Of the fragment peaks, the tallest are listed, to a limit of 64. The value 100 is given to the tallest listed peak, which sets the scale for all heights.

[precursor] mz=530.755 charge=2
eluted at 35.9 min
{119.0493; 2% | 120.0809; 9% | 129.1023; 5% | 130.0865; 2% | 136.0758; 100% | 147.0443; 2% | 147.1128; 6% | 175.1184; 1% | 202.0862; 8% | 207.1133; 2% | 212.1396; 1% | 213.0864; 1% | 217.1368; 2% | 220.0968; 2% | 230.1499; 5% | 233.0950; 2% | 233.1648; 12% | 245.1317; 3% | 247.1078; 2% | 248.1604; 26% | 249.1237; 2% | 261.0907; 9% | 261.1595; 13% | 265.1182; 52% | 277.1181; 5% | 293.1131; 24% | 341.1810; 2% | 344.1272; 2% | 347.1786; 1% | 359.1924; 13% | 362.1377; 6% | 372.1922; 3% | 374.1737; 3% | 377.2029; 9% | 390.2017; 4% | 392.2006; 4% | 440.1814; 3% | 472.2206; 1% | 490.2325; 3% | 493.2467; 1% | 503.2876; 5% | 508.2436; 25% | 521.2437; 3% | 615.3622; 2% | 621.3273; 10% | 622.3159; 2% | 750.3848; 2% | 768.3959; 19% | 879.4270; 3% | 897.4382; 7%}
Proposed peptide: YEFIMETK
Probability: 99%
Runners-up: -
Formula: C49H73N9O15S
Matched intensity: 92%
Bond coverage: 7 of 7
Precursor neutral mass: 1059.495 Da
Order taken from the database: none
Ion assignments:
mz,ion
120.0809,immonium F
129.1023,y1-H2O
130.0865,y1-NH3
136.0758,immonium Y
147.1128,y1
217.1368,int. IM-CO
230.1499,y2-H2O
233.0950,int. ME-CO
233.1648,int. FI-CO
245.1317,int. IM
248.1604,y2
249.1237,int. EF-CO
261.0907,int. ME
261.1595,int. FI
265.1182,a2
277.1181,int. EF
293.1131,b2
344.1272,int. MET-H2O
359.1924,y3-H2O
362.1377,int. MET
372.1922,int. EFI-H2O
374.1737,int. IME
377.2029,y3
390.2017,int. EFI
392.2006,int. FIM
440.1814,b3
490.2325,y4-H2O
508.2436,y4
521.2437,int. EFIM
621.3273,y5
750.3848,y6-H2O
768.3959,y6
879.4270,y7-H2O
897.4382,y7

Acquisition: Experimental condition: run type: standard. Fragmentation technique: HCD. These are synthetic peptides, not a digest.